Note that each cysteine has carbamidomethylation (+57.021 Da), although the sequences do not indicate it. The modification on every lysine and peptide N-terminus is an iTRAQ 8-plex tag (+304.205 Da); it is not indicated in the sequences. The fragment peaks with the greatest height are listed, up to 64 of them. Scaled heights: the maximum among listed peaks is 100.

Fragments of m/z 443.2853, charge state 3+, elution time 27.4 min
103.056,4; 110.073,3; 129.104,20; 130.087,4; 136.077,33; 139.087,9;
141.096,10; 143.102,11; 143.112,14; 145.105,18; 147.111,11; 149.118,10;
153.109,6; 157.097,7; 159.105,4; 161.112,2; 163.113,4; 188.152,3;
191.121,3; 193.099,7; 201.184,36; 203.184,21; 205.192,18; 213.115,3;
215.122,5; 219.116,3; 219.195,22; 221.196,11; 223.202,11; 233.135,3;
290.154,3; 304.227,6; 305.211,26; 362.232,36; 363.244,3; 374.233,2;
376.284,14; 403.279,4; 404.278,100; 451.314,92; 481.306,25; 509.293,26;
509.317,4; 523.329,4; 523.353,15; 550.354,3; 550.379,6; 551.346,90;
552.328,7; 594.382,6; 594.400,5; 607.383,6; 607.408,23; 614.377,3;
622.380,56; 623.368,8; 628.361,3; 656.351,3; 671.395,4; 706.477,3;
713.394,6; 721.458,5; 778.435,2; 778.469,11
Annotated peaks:
157.097  VG internal
305.211  cleaved tag
376.284  a1
404.278  b1
451.314  y1
523.353  a2
550.379  y2
551.346  b2
594.382  a3
607.408  y3
622.380  b3
706.477  y4
721.458  b4
778.469  b5
Proposed peptides: {"VFAVGVK": "secure"}
PTMs: only the fixed ones | Precursor error: -10.8 ppm | Explained intensity: 49% | Cleavages seen: 6 of 6 | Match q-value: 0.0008 | Organism: Felis catus | Observed mass: 1326.834 Da

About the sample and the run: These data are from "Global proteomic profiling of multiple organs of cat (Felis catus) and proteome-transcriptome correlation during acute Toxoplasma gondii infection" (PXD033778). Species: Felis catus. The sample: time: 7 days post-infection. The digestion used trypsin. The data come from TripleTOF 5600.